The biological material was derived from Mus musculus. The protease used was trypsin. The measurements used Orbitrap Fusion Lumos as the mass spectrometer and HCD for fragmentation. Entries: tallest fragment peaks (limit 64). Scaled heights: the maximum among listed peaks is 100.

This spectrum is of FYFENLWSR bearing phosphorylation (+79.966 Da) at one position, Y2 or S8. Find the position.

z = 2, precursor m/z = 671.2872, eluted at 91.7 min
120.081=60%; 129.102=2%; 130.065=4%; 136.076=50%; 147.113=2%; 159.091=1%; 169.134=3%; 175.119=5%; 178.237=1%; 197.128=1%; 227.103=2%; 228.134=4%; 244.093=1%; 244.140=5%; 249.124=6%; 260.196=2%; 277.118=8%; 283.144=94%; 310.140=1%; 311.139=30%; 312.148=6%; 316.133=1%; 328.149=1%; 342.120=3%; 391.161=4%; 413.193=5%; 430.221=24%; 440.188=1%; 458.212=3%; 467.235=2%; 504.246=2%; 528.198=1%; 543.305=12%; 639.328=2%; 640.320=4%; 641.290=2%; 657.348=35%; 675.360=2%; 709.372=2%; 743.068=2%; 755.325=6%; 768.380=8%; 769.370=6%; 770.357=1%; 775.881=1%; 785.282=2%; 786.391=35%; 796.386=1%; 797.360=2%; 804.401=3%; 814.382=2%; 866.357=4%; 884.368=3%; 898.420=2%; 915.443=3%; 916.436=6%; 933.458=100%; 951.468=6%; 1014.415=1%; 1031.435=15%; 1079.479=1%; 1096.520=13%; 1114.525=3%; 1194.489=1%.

S8 is the modified position, so the peptide reads FYFENLWS[Phospho]R. Ion evidence (b2 at 311.139, y5 at 755.325 and y7 at 1031.435) fits S8, not Y2.

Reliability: 99%
Labelled peaks:
- 120.08: immonium F
- 136.08: immonium Y
- 159.09: immonium W
- 175.12: y1
- 228.13: internal NL
- 244.09: internal EN
- 244.14: y2-H3PO4
- 249.12: internal FE-CO
- 277.12: internal FE
- 283.14: a2
- 311.14: b2
- 342.12: y2
- 391.16: internal FEN
- 430.22: a3
- 458.21: b3
- 467.24: y7-H3PO4²⁺
- 504.25: internal FENL
- 528.20: y3
- 543.31: y4-H3PO4
- 641.29: y4
- 657.35: y5-H3PO4
- 755.33: y5
- 786.39: y6-H3PO4
- 797.36: b6-NH3
- 814.38: b6
- 866.36: y6-H2O
- 884.37: y6
- 933.46: y7-H3PO4
- 1014.42: y7-NH3
- 1031.44: y7
- 1096.52: y8-H3PO4
- 1194.49: y8